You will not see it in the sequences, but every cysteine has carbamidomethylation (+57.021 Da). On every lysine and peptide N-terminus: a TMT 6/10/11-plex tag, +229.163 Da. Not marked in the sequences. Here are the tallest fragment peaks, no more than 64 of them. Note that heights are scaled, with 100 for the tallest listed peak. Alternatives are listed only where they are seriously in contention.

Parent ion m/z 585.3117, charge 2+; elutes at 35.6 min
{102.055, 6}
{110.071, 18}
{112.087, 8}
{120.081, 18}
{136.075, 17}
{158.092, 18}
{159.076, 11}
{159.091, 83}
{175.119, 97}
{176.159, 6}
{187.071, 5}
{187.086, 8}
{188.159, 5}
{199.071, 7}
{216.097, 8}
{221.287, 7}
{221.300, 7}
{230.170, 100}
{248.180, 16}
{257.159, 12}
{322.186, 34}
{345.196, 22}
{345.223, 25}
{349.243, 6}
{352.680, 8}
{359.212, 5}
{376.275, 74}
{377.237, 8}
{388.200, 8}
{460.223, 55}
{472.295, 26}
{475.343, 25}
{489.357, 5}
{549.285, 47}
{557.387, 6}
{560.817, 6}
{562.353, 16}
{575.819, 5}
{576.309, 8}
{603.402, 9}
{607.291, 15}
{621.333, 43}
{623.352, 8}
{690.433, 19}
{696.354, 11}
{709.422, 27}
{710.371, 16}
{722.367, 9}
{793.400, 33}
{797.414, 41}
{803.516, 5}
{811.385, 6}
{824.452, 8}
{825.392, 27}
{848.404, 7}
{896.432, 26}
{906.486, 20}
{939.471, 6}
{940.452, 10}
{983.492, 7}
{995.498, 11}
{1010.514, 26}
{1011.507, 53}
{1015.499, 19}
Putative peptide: FGDFEAVR, probability 0.99
Mods: only the fixed ones
Calculated monoisotopic mass: 1168.6080 Da
Error: +0.8 ppm
Measured neutral mass: 1168.609 Da
Order not shown by the fragments: G2-D3
What each peak is:
175.12 → y1
345.22 → y3
621.33 → y5
377.24 → b1
549.29 → b3
696.35 → b4
825.39 → b5
896.43 → b6
995.50 → b7
158.09 → y1-17
257.16 → y2-17
349.24 → a1
576.31 → precursor-18(2+)
102.06 → immonium E
112.09 → immonium R-17
120.08 → immonium F
230.17 → intact tag

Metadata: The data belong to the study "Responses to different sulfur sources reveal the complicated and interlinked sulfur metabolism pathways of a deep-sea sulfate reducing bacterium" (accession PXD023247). Biological source: Oceanidesulfovibrio marinus. Conditions of this sample: run type: fraction series; strain: CS1; material: cells. Proteolysis: trypsin. Acquired on Q Exactive Plus with HCD.